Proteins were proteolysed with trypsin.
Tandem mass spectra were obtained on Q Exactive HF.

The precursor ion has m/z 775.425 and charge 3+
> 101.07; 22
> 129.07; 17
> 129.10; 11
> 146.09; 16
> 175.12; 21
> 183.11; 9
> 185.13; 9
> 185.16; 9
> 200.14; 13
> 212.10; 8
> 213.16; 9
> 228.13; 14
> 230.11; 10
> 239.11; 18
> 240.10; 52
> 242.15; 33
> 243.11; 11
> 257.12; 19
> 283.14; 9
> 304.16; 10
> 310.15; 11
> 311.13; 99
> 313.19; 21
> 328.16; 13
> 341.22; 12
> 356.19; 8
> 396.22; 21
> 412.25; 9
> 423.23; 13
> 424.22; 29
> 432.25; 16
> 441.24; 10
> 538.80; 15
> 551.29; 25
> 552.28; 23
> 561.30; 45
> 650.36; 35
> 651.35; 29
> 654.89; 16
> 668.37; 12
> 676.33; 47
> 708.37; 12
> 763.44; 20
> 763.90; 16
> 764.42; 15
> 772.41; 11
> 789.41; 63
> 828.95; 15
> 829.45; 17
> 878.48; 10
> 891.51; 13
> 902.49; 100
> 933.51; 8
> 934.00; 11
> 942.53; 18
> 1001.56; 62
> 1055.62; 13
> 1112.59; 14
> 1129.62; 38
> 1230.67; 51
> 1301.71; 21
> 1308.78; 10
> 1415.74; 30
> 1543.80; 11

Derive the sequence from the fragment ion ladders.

The precursor ion (m/z 775.425, charge 3+) has a neutral mass of 2323.253 Da.

y series, reading in from the C-terminus, initial value water plus a proton (19.018):
y1 175.12: +156.10 = R
y2 304.16: +129.04 = E
y3 432.25: +128.09 = K
y4 561.30: +129.05 = E
y5 676.33: +115.03 = D
y6 789.41: +113.08 = L/I
y7 902.49: +113.08 = L/I
y8 1001.56: +99.07 = V
y9 1129.62: +128.06 = Q
y10 1230.67: +101.05 = T
y11 1301.71: +71.04 = A
y12 1415.74: +114.03 = N
y13 1543.80: +128.06 = Q
Interval from the last y ion to the full peptide (MH+): 780.46 = a gap, not read here

The b series goes from the N-terminus, and its starting value is a proton (1.007):
b2 257.12: +256.11 = tentatively Q + Q
b3 328.16: +71.04 = A
b4 441.24: +113.08 = L/I
b6 668.37: +227.13 = a gap that fits A + R, or L/I + N, or Q + V (order open)

From b 668.37, y 1543.80 and the neutral mass: 113.10 = L/I

What the steps support is <gap 256.11>AL<gap 227.13>LQNATQVLLDEKER; they leave the rest open. Any L could be I.

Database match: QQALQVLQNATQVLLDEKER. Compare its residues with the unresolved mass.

QQ weighs 256.117, for the gap of 256.11.
QV weighs 227.127, for the gap of 227.13.
Whole peptide: calculated 2323.250 Da, measured 2323.253.

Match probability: 99%
Marked peaks: 175.12 (y1), 304.16 (y2), 432.25 (y3), 561.30 (y4), 676.33 (y5), 789.41 (y6), 902.49 (y7), 1001.56 (y8), 1129.62 (y9), 1230.67 (y10), 1301.71 (y11), 651.35 (y11^2), 1415.74 (y12), 708.37 (y12^2), 1543.80 (y13), 772.41 (y13^2), 828.95 (y14^2), 878.48 (y15^2), 257.12 (b2), 328.16 (b3), 441.24 (b4), 668.37 (b6), 1112.59 (y9-NH3), 763.90 (y13-NH3^2), 933.51 (y16-H2O^2), 934.00 (y16-NH3^2), 239.11 (b2-H2O), 240.10 (b2-NH3), 310.15 (b3-H2O), 311.13 (b3-NH3), 423.23 (b4-H2O), 424.22 (b4-NH3), 551.29 (b5-H2O), 552.28 (b5-NH3), 650.36 (b6-H2O), 763.44 (b7-H2O), 764.42 (b7-NH3), 891.51 (b8-H2O), 101.07 (a1), 185.13 (internal-AL), 185.16 (internal-VL-CO), 200.14 (internal-QV-CO), 212.10 (internal-TQ-H2O), 213.16 (internal-VL), 228.13 (internal-QV), 230.11 (internal-TQ), 242.15 (internal-LQ), 243.11 (internal-QN), 313.19 (internal-QAL), 341.22 (internal-LQV), 356.19 (internal-LQN), 412.25 (internal-ALQV), 829.45 (y14^2 M+1)